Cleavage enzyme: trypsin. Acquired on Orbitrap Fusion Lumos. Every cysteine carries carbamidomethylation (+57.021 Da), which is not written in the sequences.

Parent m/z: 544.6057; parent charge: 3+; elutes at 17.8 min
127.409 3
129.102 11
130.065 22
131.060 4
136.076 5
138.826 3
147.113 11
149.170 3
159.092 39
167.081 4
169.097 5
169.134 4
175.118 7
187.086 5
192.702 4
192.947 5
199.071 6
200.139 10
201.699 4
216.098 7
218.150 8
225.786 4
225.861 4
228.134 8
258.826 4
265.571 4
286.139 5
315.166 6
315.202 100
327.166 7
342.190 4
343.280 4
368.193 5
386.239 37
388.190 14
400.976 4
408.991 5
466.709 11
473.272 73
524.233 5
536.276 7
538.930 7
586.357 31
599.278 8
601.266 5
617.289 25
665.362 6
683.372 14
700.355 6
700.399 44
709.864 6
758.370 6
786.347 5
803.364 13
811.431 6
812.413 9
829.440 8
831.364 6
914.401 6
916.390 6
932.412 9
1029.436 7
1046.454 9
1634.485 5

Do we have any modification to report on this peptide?
Modifications to report: none.

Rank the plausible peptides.
TNKGSEWENLSAPAK
Probability correct: 99%

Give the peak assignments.
y1-H2O = 129.10 | y1 = 147.11 | imm. W = 159.09 | internal-AP = 169.10 | b2-NH3 = 199.07 | y2-H2O = 200.14 | b2 = 216.10 | y2 = 218.15 | y5-H2O++ = 228.13 | internal-NLS = 315.17 | y3 = 315.20 | b3-NH3 = 327.17 | y7-NH3++ = 342.19 | y4 = 386.24 | b8++ = 466.71 | y5 = 473.27 | parent-NH3+++ = 538.93 | y6 = 586.36 | b6-H2O = 599.28 | b6 = 617.29 | y7-NH3 = 683.37 | y7 = 700.40 | b7-NH3 = 786.35 | b7 = 803.36 | y8-H2O = 811.43 | y8-NH3 = 812.41 | y8 = 829.44 | b8-H2O = 914.40 | b8 = 932.41 | b9-NH3 = 1029.44 | b9 = 1046.45

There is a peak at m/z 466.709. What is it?
The peak at m/z 466.709 is assigned to b8++, which represents the first 8 residues (TNKGSEWE), charge 2+.